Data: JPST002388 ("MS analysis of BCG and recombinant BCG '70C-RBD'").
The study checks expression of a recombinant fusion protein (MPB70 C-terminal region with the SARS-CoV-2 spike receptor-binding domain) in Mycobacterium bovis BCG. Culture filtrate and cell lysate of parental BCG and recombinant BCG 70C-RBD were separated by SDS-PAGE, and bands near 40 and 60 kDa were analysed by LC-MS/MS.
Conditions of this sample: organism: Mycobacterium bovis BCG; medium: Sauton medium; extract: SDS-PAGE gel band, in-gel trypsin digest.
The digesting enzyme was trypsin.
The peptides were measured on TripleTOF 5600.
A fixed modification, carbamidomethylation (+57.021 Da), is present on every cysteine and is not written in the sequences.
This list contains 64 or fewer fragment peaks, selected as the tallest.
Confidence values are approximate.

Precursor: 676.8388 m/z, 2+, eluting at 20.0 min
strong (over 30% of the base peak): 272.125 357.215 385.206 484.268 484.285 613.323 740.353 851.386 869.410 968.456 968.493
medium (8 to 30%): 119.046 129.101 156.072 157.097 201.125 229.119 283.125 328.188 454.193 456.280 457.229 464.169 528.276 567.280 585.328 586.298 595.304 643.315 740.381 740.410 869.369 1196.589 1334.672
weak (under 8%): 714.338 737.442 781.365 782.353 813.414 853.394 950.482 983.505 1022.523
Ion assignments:
528.28 → y5
643.32 → y6
740.35 → y7
869.41 → y8
968.46 → y9
1196.59 → y11
157.10 → b2
272.13 → b3
385.21 → b4
484.27 → b5
613.32 → b6
851.39 → y8-H2O
595.30 → b6-H2O
129.10 → a2
357.22 → a4
456.28 → a5
585.33 → a6
201.13 → internal DL-CO
229.12 → internal DL
328.19 → internal VDL
457.23 → internal DLVE
Peptide: GVDLVEPDGTTIH (0.99)
Molecular formula: C58H93N15O22
Share of listed intensity explained: 70%
Neutral mass: 1351.663 Da
Specificity: one end was not made by the enzyme
Order taken from the database: G1-V2, G9-H13